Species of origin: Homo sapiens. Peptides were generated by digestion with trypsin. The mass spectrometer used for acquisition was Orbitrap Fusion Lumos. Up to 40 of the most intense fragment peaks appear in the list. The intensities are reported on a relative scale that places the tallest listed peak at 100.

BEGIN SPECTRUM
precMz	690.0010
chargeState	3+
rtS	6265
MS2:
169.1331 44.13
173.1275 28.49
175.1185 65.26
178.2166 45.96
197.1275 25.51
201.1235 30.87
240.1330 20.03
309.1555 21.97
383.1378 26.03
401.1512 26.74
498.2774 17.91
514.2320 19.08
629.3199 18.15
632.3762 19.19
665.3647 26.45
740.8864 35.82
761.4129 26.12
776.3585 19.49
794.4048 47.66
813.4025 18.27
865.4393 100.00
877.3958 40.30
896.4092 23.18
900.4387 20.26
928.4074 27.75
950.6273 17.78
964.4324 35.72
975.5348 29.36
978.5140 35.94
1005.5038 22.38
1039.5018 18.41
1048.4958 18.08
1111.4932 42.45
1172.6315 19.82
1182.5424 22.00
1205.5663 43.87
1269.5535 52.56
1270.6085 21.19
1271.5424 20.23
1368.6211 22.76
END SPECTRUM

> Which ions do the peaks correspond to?
175.12 y1 +R
498.28 y4 +SVH
629.32 y5 +M
776.36 y6 +M[+15.9949]
877.40 y7 +T
964.43 y8 +S
1111.49 y9 +F
1182.54 y10 +A
1269.55 y11 +S
1368.62 y12 +V
201.12 b2 +LS
813.40 y7-64
900.44 y8-64
1205.57 y11-64
173.13 a2

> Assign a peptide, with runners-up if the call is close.
LSNTQGVVSAFSTM[+15.9949]MSVHR (confidence 85%); or LSNTQGVVSAFSTMM[+15.9949]SVHR (confidence 10%)
The site of the modification is ambiguous.

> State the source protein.
ATP synthase peripheral stalk subunit OSCP, mitochondrial (ATP5PO, P48047), residues 118 to 136.

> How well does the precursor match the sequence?
The deviation from the calculated m/z of 690.0032 is -3.2 ppm.